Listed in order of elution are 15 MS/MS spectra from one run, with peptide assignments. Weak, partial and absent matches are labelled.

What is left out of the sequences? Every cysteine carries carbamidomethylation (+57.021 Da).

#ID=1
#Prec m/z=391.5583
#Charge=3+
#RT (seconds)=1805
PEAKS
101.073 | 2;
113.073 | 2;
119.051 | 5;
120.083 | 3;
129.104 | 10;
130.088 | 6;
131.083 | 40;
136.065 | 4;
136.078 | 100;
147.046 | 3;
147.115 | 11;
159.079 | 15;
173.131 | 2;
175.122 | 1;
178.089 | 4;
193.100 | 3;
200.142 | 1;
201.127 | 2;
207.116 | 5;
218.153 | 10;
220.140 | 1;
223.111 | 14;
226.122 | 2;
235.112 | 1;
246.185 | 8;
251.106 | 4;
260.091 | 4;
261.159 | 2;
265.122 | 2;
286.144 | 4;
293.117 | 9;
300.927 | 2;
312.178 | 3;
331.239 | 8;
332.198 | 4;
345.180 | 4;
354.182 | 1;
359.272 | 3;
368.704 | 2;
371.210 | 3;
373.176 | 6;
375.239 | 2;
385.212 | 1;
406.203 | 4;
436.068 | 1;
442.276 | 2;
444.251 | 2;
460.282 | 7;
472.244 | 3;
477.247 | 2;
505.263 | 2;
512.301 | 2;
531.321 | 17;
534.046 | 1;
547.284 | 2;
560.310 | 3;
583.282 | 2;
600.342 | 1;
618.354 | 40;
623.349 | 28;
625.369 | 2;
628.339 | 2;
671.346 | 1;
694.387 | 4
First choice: KNQLQDIANK as its M+1 isotope
Match probability: 0.98
Matched peaks: 131.083 [y2^2], 147.115 [y1], 129.104 [y1-H2O], 130.088 [y1-NH3], 332.198 [y3], 371.210 [b3], 560.310 [y5], 101.073 [immonium Q], 261.159 [y2], 113.073 [b2-H2O^2], 226.122 [b2-NH3], 354.182 [b3-NH3], 671.346 [y6-NH3]

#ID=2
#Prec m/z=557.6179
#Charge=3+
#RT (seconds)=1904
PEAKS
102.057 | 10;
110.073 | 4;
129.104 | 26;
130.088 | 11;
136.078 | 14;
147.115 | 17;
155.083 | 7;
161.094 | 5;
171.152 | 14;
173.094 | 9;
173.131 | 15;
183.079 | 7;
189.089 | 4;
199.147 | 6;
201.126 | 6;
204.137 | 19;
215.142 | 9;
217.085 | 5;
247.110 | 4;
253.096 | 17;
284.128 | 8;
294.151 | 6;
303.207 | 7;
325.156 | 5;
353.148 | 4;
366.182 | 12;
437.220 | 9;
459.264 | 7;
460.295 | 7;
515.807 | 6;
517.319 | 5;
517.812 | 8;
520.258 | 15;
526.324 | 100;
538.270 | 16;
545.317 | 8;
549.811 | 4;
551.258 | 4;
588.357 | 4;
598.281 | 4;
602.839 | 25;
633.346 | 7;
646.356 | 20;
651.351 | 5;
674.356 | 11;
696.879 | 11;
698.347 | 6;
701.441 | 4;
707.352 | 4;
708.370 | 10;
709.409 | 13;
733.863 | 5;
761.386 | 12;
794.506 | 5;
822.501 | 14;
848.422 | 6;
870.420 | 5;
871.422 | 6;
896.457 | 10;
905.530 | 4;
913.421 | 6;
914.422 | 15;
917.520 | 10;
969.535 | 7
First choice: DHLATIGNSSENQVGK as its M+1 isotope
Match probability: 0.99
Matched peaks: 129.104 [y1-H2O], 204.137 [y2], 253.096 [b2], 147.115 [y1], 538.270 [b5], 520.258 [b5-H2O], 761.386 [y7], 366.182 [b3], 130.088 [y1-NH3], 674.356 [y6], 708.370 [b7], 102.057 [immonium E], 437.220 [b4], 545.317 [y5], 303.207 [y3], 633.346 [b6-H2O], 848.422 [y8], 733.863 [b14^2], 651.351 [b6], 110.073 [immonium H]

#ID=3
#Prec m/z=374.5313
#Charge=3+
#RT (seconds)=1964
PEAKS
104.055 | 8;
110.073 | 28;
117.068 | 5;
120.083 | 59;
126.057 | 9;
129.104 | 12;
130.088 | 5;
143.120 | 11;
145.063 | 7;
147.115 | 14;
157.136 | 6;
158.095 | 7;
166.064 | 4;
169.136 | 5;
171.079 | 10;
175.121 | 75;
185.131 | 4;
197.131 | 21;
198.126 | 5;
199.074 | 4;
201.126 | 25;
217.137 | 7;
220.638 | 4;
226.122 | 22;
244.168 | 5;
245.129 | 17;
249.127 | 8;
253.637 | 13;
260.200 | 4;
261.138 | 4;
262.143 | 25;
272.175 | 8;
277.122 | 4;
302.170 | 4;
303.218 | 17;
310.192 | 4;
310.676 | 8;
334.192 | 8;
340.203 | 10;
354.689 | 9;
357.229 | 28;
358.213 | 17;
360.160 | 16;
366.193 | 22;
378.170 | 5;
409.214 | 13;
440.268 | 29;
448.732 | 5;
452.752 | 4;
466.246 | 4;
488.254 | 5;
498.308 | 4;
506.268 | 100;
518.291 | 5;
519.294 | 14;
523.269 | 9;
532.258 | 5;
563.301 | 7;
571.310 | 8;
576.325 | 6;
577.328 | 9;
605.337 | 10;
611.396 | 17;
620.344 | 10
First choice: ESPVHMPAPR as its M+1 isotope
Match probability: 0.99
Matched peaks: 175.121 [y1], 440.268 [y4], 110.073 [immonium H], 354.689 [y6^2], 334.192 [internal-PVH], 571.310 [y5], 272.175 [y2], 104.055 [immonium M], 158.095 [y1-NH3], 532.258 [b5-H2O], 220.638 [y4^2], 302.170 [y8^3], 199.074 [b2-H2O], 452.752 [y8^2]

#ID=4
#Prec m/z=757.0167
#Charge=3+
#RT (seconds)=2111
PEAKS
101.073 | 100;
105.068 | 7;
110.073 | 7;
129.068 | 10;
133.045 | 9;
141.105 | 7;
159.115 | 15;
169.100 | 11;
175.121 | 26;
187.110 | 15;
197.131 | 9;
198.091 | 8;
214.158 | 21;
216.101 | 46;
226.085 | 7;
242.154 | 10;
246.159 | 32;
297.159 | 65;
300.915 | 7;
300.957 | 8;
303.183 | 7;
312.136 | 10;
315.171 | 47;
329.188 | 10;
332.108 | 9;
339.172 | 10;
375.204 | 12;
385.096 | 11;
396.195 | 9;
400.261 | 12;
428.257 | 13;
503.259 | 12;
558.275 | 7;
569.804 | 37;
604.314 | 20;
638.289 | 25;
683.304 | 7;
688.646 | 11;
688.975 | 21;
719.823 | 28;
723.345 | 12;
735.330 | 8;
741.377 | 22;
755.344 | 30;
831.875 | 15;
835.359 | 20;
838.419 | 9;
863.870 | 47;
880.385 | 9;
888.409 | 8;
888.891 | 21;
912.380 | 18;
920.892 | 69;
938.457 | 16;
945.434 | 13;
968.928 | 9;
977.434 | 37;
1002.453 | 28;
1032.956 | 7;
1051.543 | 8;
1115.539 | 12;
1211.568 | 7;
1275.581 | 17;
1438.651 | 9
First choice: VSQINGCAYCINM[Oxidation]HTQEAR as its M+1 isotope
Match probability: 0.99
Matched peaks: 101.073 [immonium Q], 920.892 [y15^2], 297.159 [b3-H2O], 863.870 [y14^2], 315.171 [b3], 216.101 [internal-SQ], 977.434 [y16^2], 246.159 [y2], 755.344 [y12^2], 1002.453 [y8], 719.823 [y11^2], 175.121 [y1], 638.289 [y10^2], 741.377 [y6], 888.891 [y15-CH4SO^2], 214.158 [internal-QI-CO], 604.314 [y5], 835.359 [y13^2], 912.380 [y15-NH3^2], 1275.581 [y10], 938.457 [y8-CH4SO], 187.110 [b2], 831.875 [y14-CH4SO^2], 159.115 [a2], 945.434 [y16-CH4SO^2], 428.257 [b4], 1115.539 [y9], 375.204 [y3], 503.259 [y4], 400.261 [a4], 723.345 [y12-CH4SO^2], 169.100 [b2-H2O], 329.188 [internal-SQI], 242.154 [internal-QI], 1438.651 [y11], 968.928 [y16-NH3^2], 332.108 [internal-NGC], 133.045 [immonium C(cam)], 198.091 [internal-SQ-H2O], 888.409 [y7], 1051.543 [y9-CH4SO], 110.073 [immonium H], 1211.568 [y10-CH4SO], 1032.956 [y17-NH3^2], 558.275 [y9^2]

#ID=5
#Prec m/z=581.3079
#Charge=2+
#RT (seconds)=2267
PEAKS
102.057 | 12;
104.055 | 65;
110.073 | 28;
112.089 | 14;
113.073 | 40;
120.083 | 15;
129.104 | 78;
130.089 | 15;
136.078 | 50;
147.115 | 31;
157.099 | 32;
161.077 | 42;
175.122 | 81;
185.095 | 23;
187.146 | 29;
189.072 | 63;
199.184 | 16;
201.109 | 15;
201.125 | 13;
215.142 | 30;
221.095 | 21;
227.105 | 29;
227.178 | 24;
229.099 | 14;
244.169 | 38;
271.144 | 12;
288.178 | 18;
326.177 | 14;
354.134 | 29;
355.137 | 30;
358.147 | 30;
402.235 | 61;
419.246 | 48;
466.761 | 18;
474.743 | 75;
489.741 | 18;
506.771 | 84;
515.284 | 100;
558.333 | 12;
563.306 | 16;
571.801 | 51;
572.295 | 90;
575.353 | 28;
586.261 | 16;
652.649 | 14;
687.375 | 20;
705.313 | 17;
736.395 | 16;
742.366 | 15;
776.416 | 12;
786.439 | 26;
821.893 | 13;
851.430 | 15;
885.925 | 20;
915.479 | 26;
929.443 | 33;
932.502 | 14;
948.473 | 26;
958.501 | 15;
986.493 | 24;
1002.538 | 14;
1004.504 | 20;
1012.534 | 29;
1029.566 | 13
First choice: MPEVERPFR as its M+1 isotope
Match probability: 0.99
Matched peaks: 515.284 [y8^2], 572.295 [parent-NH3^2], 506.771 [y8-NH3^2], 175.122 [y1], 104.055 [immonium M], 402.235 [y6^2], 571.801 [parent-H2O^2], 419.246 [y3], 358.147 [b3], 227.105 [internal-PE], 1012.534 [y8-NH3], 575.353 [y4], 915.479 [y7-NH3], 786.439 [y6-NH3], 986.493 [b8], 288.178 [y4^2], 466.761 [y7^2], 586.261 [b5], 201.109 [a2], 120.083 [immonium F], 742.366 [b6], 958.501 [a8], 932.502 [y7], 326.177 [internal-PEV], 112.089 [immonium R-NH3], 1029.566 [y8], 102.057 [immonium E]

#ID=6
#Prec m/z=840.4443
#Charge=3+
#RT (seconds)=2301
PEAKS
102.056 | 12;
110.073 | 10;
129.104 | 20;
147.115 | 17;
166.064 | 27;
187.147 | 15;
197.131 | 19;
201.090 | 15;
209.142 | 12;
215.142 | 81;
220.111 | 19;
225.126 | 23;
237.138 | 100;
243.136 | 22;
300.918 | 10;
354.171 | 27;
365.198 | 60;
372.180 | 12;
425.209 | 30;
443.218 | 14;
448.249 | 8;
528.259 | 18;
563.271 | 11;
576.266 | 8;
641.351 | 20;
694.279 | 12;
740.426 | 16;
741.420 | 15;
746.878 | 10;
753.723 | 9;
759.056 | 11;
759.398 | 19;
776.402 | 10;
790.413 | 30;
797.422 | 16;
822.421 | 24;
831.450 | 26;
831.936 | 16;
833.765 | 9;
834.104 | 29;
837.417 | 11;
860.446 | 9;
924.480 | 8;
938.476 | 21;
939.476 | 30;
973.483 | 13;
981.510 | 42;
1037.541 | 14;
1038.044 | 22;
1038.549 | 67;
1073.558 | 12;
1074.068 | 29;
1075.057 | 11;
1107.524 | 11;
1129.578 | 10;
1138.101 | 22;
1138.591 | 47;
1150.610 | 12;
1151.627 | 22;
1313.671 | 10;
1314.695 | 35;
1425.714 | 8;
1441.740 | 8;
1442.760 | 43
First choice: EIEALNQQVSEKQESLKDTAEK as its M+2 isotope
Match probability: 0.90
Matched peaks: 215.142 [a2], 1038.549 [y18^2 13C], 981.510 [y17^2], 425.209 [b4-H2O], 834.104 [parent-NH3^3], 1074.068 [y19^2 13C], 354.171 [b3-H2O], 225.126 [b2-H2O], 1038.044 [y18^2], 243.136 [b2], 1138.101 [y20^2], 129.104 [y1-H2O], 759.398 [y20^3 13C], 147.115 [y1], 443.218 [b4], 102.056 [a1], 1073.558 [y19^2], 372.180 [b3], 563.271 [y5], 759.056 [y20^3], 1129.578 [y20-NH3^2], 746.878 [y13^2], 860.446 [y15^2], 833.765 [parent-H2O^3], 448.249 [y4], 924.480 [y16^2]

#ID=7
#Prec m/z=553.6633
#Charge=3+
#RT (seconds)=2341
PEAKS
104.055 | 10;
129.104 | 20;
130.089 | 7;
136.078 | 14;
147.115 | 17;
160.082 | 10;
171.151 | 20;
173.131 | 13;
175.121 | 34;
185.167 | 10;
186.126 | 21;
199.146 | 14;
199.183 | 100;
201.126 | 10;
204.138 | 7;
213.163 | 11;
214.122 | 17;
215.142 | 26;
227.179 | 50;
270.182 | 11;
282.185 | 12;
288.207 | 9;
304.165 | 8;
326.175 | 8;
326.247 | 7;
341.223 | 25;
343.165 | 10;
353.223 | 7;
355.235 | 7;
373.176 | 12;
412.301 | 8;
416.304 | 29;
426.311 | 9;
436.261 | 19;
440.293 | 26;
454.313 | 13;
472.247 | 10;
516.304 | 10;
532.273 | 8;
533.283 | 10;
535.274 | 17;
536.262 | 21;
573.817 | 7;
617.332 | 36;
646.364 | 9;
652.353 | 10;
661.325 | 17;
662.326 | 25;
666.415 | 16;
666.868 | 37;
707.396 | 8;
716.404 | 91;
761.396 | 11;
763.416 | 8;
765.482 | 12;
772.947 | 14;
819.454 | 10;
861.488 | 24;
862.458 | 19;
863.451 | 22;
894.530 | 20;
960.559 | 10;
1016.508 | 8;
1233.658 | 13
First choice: IIVVSDAVSKDDLRK as its M+1 isotope
Match probability: 0.99
Matched peaks: 199.183 [a2], 716.404 [y13^2], 227.179 [b2], 666.868 [y12^2], 617.332 [y11^2], 416.304 [y3], 861.488 [y7], 171.151 [internal-VV-CO], 129.104 [y1-H2O], 147.115 [y1], 199.146 [internal-VV], 772.947 [y14^2], 1233.658 [y11], 373.176 [internal-VSDA], 213.163 [internal-IV], 472.247 [internal-KDDL], 185.167 [internal-IV-CO], 960.559 [y8], 516.304 [y9^2], 646.364 [y5], 707.396 [y13-H2O^2], 130.089 [y1-NH3], 573.817 [y10^2], 326.247 [b3]

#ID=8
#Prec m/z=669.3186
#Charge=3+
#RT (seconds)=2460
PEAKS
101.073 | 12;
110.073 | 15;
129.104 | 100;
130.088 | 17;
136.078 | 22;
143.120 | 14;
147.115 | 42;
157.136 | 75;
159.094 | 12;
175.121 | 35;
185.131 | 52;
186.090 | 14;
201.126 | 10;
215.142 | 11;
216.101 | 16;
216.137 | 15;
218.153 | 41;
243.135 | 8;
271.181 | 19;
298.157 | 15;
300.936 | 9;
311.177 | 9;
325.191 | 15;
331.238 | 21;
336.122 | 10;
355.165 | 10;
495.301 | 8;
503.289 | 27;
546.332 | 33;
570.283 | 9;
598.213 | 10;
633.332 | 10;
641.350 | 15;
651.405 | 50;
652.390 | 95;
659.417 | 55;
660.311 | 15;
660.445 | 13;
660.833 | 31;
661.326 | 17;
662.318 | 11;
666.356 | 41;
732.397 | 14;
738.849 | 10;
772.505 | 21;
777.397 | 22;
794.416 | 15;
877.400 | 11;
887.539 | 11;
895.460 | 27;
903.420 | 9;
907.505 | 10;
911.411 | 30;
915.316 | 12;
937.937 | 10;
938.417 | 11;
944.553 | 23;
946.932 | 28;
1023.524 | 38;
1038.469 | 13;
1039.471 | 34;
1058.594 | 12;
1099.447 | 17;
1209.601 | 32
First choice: IASEEHDW[Oxidation]DLQYGDIAK
Match probability: 0.70
Matched peaks: 129.104 [y1-H2O], 157.136 [a2], 185.131 [b2], 147.115 [y1], 666.356 [y6], 218.153 [y2], 911.411 [y15^2], 946.932 [y16^2], 503.289 [y5], 136.078 [immonium Y], 331.238 [y3], 1099.447 [b9], 130.088 [y1-NH3], 794.416 [y7], 110.073 [immonium H], 101.073 [immonium Q], 159.094 [immonium W], 938.417 [y16-NH3^2], 738.849 [y12^2], 201.126 [y2-NH3], 907.505 [y8], 336.122 [internal-YGD]

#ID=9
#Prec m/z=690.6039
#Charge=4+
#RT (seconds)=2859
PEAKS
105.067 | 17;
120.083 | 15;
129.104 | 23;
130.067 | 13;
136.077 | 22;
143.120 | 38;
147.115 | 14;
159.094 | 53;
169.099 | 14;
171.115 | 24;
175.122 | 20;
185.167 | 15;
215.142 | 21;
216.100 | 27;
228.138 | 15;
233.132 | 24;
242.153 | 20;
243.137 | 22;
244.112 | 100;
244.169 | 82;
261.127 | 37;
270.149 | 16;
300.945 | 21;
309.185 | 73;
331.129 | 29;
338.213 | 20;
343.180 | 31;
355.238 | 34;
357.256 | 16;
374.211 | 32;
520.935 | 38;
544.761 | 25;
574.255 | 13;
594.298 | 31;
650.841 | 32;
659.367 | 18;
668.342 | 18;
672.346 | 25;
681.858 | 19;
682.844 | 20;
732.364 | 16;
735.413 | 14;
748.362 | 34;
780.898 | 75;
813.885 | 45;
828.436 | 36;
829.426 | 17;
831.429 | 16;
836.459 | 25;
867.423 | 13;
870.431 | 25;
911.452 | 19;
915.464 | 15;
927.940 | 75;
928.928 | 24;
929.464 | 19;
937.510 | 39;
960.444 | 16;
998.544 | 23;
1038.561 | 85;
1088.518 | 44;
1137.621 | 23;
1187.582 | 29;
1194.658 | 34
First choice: ELIKNEDSPATPYIVGAYEDSYKR as its M+1 isotope
Match probability: 0.90
Matched peaks: 780.898 [y13^2], 1088.518 [y9], 520.935 [y13^3], 650.841 [y11^2], 374.211 [internal-PYI], 594.298 [y10^2], 1187.582 [y10], 544.761 [y9^2], 136.077 [immonium Y], 243.137 [b2], 215.142 [a2], 338.213 [b3-H2O], 175.122 [y1], 929.464 [b8], 911.452 [b8-H2O], 668.342 [y5], 270.149 [internal-PAT], 831.429 [y14^2], 732.364 [y12^2], 960.444 [y7], 915.464 [y16^2], 228.138 [internal-VGA]

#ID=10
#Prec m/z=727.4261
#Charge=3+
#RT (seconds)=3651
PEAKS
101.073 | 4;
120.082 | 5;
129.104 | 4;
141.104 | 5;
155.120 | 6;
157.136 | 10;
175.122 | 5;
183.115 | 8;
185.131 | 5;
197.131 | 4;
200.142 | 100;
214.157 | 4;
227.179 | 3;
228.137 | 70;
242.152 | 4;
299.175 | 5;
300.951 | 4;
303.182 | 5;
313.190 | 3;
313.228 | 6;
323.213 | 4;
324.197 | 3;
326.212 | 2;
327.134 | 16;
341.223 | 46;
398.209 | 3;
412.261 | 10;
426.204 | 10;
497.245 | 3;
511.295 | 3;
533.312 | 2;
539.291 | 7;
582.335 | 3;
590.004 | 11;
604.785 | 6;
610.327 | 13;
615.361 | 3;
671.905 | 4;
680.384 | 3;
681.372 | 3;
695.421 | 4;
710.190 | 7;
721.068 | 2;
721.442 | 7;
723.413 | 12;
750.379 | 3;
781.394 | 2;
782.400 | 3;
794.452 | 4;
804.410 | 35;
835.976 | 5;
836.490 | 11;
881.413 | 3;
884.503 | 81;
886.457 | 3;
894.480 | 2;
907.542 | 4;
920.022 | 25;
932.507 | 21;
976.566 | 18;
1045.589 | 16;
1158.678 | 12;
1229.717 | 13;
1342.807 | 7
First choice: NILAPGGDVLALIKPQFEAGR as its M+1 isotope
Match probability: 0.99
Matched peaks: 200.142 [a2], 884.503 [y17^2], 228.137 [b2], 341.223 [b3], 804.410 [y7], 920.022 [y18^2], 932.507 [y8], 976.566 [y19^2], 1045.589 [y9], 327.134 [internal-PGGD], 1229.717 [y11], 1158.678 [y10], 412.261 [b4], 157.136 [internal-LA-CO], 426.204 [internal-PGGDV], 1342.807 [y12], 539.291 [internal-PGGDVL], 721.442 [y13^2], 313.228 [a3], 185.131 [internal-LA], 835.976 [y16^2], 120.082 [immonium F], 303.182 [y3], 175.122 [y1], 323.213 [b3-H2O], 671.905 [y12^2], 101.073 [immonium Q], 324.197 [b3-NH3], 615.361 [y11^2], 227.179 [internal-IL]

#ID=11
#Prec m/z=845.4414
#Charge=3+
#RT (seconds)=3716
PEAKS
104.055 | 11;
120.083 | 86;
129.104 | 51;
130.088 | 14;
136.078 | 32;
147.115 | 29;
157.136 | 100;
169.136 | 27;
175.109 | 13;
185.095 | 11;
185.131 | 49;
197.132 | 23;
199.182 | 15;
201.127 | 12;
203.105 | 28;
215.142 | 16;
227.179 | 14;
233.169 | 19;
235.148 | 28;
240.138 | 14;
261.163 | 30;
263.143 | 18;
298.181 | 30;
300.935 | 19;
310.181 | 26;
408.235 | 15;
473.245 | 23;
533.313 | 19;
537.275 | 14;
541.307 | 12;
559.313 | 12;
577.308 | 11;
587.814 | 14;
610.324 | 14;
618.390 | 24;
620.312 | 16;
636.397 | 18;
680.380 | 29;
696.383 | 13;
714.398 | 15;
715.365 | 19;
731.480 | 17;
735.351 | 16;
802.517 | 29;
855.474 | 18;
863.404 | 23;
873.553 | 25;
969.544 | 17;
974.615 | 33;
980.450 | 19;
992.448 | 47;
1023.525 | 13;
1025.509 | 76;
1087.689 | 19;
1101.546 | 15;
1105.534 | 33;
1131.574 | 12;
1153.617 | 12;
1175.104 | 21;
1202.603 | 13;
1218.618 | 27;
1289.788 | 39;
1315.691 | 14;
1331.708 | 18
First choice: AIFNQFSGHSILLLEQDFYYK as its M+1 isotope
Match probability: 0.99
Matched peaks: 157.136 [a2], 120.083 [immonium F], 129.104 [y1-H2O], 185.131 [b2], 992.448 [y7], 1105.534 [y8], 136.078 [immonium Y], 147.115 [y1], 1218.618 [y9], 310.181 [y2], 863.404 [y6], 473.245 [y3], 1175.104 [y19^2], 1331.708 [y10], 735.351 [y5], 620.312 [y4], 1101.546 [y18^2], 1315.691 [b12], 130.088 [y1-NH3], 1202.603 [b11]

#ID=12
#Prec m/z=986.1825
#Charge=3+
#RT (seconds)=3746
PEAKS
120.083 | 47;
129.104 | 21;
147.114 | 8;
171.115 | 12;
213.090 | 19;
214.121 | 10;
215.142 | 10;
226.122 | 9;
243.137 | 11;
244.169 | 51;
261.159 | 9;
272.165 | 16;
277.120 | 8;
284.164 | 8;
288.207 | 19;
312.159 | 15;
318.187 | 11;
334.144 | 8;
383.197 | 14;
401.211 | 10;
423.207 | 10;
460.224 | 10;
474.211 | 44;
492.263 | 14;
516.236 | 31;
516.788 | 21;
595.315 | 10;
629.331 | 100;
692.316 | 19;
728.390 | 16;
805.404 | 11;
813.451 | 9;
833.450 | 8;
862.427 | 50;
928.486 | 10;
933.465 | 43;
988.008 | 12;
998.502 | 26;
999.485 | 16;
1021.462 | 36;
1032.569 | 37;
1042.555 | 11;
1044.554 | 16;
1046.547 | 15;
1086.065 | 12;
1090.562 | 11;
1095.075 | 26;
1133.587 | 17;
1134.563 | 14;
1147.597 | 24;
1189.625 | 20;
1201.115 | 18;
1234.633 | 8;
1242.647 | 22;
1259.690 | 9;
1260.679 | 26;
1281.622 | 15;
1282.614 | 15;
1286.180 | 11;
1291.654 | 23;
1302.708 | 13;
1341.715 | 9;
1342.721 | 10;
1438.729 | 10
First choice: KLGYLQEEEVLSQFGTSLAGLTEDEAK as its M+1 isotope
Match probability: 0.98
Matched peaks: 862.427 [y8], 120.083 [immonium F], 933.465 [y9], 1291.654 [y13], 129.104 [y1-H2O], 1189.625 [b10], 692.316 [y6], 1133.587 [y11], 272.165 [internal-SLA], 1046.547 [y10], 1302.708 [b11], 805.404 [y7], 1090.562 [b9], 423.207 [y8-NH3^2], 401.211 [internal-GLTE], 1438.729 [y14], 595.315 [b10^2], 147.114 [y1], 1234.633 [y12]

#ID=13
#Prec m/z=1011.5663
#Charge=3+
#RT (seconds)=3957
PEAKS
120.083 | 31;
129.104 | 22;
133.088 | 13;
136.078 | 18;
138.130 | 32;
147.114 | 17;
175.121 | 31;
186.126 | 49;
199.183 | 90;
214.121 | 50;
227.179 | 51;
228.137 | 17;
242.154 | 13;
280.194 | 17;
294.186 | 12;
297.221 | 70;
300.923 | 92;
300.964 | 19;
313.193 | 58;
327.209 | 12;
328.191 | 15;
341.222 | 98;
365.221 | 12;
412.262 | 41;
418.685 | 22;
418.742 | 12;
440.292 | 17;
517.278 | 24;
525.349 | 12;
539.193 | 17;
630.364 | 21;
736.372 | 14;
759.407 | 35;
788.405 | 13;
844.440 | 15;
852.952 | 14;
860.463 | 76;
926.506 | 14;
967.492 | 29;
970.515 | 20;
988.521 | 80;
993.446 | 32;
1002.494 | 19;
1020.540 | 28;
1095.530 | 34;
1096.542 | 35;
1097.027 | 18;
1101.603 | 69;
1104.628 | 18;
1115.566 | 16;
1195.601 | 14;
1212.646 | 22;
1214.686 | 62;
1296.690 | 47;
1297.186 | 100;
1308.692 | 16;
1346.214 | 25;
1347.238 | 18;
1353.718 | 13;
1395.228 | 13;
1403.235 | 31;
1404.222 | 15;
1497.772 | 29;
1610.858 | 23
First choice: LLNVGDDVVAQHGLSWIILQTEINVER as its M+1 isotope
Match probability: 0.90
Matched peaks: 1297.186 [y23^2 13C], 341.222 [b3], 199.183 [a2], 988.521 [y8], 860.463 [y7], 1101.603 [y9], 1214.686 [y10], 227.179 [b2], 1296.690 [y23^2], 759.407 [y6], 175.121 [y1], 1403.235 [y25^2], 1346.214 [y24^2], 517.278 [y4], 630.364 [y5], 970.515 [y8-H2O], 440.292 [b4], 844.440 [b16-NH3^2], 852.952 [b16^2], 327.209 [internal-LNV]

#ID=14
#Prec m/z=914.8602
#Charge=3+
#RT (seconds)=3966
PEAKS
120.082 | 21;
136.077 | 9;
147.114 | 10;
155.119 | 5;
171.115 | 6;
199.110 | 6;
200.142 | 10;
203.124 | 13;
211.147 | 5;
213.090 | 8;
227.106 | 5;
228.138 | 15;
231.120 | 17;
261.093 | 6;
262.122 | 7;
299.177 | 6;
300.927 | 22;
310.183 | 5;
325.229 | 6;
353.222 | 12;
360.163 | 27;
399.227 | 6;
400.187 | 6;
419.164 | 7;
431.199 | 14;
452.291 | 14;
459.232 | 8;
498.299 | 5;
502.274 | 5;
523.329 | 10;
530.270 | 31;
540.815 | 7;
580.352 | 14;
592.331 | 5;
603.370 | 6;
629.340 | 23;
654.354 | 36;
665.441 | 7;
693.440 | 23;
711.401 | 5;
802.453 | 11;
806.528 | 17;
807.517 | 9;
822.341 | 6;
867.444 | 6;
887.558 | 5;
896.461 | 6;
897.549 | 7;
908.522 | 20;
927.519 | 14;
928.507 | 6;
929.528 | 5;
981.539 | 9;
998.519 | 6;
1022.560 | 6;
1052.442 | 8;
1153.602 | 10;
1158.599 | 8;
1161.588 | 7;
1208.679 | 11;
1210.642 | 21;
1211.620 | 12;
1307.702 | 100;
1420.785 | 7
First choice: VMEVAVPVGVVAGLIPSTNPTSTVIYK as its M+1 isotope
Match probability: 0.99
Matched peaks: 1307.702 [y12], 654.354 [y12^2], 530.270 [b5], 360.163 [b3], 629.340 [b6], 1210.642 [y11], 908.522 [y8], 231.120 [b2], 228.138 [internal-VAG], 452.291 [internal-PVGVV], 431.199 [internal-MEVA], 203.124 [a2], 353.222 [internal-VPVG], 1208.679 [b13], 523.329 [internal-PVGVVA], 147.114 [y1], 136.077 [immonium Y], 459.232 [b4], 1420.785 [y13], 171.115 [internal-VA], 400.187 [internal-PSTN], 199.110 [internal-PT], 399.227 [internal-EVAV], 261.093 [internal-ME], 1022.560 [y9], 310.183 [y2], 502.274 [a5], 211.147 [internal-IP]

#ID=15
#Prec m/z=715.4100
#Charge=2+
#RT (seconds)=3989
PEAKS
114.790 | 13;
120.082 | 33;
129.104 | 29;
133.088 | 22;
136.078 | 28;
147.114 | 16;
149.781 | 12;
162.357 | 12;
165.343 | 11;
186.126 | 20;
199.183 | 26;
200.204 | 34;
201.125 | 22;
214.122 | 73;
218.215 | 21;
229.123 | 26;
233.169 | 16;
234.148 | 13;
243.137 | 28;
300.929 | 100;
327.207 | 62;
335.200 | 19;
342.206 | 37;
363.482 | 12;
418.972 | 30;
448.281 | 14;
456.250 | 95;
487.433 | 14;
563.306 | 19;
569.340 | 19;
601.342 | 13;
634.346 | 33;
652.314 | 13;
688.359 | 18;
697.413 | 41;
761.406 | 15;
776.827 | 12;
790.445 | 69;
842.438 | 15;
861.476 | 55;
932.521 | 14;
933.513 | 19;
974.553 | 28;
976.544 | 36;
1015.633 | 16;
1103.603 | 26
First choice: [Carbamyl]-AVLELAGVADITSK
Match probability: 0.90
Matched peaks: 456.250 [b4], 214.122 [b2], 790.445 [y8], 327.207 [b3], 861.476 [y9], 342.206 [internal-VLE], 634.346 [y6], 129.104 [y1-H2O], 243.137 [internal-LE], 974.553 [y10], 1103.603 [y11], 229.123 [internal-DI], 201.125 [internal-DI-CO], 186.126 [a2], 563.306 [y5], 569.340 [b5], 335.200 [y3], 147.114 [y1], 448.281 [y4], 234.148 [y2]

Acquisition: Sample conditions: material: bacterial cells; medium: meat simulation medium; time: exponential growth phase. Peptides were produced with trypsin as the protease. Precursors were fragmented using HCD; instrument: Q Exactive HF-X.